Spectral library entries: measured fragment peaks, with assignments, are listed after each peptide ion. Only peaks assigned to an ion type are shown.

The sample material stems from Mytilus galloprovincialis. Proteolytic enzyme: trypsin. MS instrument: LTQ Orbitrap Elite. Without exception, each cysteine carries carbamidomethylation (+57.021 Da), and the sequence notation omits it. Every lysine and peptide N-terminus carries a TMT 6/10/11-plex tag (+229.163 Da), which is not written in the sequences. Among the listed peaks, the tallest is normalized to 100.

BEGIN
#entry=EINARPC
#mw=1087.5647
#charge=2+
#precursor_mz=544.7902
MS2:
(112.087 17%) <R-NH3 immonium>
(179.048 41%) <y1>
(230.170 100%) <tag ion>
(276.101 98%) <y2>
(331.218 22%) <a1>
(359.213 50%) <b1>
(415.176 18%) <y3-NH3>
(472.297 33%) <b2>
(586.340 79%) <b3>
(629.382 20%) <a4>
(657.382 28%) <b4>
(730.364 24%) <y6>
(796.447 15%) <b5-NH3>
END
Assignment confidence: almost certain